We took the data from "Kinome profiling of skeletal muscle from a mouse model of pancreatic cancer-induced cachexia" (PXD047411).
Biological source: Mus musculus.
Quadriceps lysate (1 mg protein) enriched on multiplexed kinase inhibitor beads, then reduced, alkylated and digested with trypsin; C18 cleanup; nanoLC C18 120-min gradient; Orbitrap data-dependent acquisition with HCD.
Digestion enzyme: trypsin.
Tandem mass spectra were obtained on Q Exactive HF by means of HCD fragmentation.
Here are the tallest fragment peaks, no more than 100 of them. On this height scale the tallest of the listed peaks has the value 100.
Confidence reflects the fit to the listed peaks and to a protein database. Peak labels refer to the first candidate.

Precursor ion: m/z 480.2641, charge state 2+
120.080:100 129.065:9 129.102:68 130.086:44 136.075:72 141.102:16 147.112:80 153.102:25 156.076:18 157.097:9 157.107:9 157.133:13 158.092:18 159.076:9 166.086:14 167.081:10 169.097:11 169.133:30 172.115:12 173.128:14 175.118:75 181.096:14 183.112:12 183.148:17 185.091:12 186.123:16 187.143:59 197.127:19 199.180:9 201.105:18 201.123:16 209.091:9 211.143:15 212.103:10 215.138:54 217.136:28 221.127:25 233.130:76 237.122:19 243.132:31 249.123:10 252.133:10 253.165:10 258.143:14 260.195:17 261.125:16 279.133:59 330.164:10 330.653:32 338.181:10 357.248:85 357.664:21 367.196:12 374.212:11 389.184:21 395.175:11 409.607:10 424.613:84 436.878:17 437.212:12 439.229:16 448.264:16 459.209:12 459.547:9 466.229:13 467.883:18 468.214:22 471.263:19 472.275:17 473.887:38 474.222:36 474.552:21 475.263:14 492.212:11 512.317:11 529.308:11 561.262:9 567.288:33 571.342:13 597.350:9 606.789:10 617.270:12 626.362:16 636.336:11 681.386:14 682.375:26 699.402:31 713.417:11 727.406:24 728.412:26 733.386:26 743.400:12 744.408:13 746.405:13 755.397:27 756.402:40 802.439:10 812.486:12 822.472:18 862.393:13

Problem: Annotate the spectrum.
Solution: {"147.112": "y1", "260.195": "y2", "357.248": "y3", "472.275": "y4", "571.342": "y5", "699.402": "y6", "812.486": "y7", "261.125": "b2", "389.184": "b3", "129.102": "y1-18", "130.086": "y1-17", "681.386": "y6-18", "682.375": "y6-17", "197.127": "b2-64", "636.336": "b6-64", "233.130": "a2", "448.264": "prec-64^2", "471.263": "prec-18^2"}

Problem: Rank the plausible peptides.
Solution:
  M[Oxidation]LQVDPLK, very strong

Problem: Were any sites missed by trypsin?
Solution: None.

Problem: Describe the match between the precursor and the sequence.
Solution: Taking 480.2652 as the calculated m/z, the error equals -2.2 ppm.

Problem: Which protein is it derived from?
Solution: 5'-AMP-activated protein kinase catalytic subunit alpha-2 (Prkaa2, Q8BRK8), residues 248 to 255.

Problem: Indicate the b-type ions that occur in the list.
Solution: b2 and b3.